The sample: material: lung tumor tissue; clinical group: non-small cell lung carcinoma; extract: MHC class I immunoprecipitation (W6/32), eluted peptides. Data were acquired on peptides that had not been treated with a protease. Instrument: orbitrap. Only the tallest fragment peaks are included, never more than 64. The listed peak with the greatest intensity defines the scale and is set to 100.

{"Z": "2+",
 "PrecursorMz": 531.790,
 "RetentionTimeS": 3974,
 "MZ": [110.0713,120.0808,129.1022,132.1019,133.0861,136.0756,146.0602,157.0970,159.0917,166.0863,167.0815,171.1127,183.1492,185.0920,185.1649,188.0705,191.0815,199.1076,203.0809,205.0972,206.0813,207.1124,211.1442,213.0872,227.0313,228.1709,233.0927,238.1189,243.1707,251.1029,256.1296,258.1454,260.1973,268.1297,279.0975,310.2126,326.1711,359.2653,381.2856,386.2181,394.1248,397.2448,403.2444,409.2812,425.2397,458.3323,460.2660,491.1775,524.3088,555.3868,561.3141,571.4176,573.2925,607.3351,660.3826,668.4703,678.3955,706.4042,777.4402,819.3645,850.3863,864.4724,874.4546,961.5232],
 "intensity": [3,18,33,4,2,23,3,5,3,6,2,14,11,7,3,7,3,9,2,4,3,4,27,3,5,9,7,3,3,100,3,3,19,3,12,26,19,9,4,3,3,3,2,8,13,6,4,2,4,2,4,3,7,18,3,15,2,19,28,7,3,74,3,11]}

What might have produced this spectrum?
TPSAVFRVW
Probability: 99%

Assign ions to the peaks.
120.0808: immonium F
159.0917: immonium W
171.1127: a2
199.1076: b2
205.0972: y1
238.1189: PSA-H2O internal
256.1296: PSA internal
258.1454: a3
268.1297: b3-H2O
403.2444: VFR internal
460.2660: y3
607.3351: y4
706.4042: y5
777.4402: y6
864.4724: y7
961.5232: y8
Probable second peptide in the scan: DYDPLVVKL (2+, m/z 531.30): y1 132.1019, y2 260.1973, b2 279.0975, y3 359.2653, b3 394.1248, y4 458.3323, b4 491.1775, y5 571.4176, y6 668.4703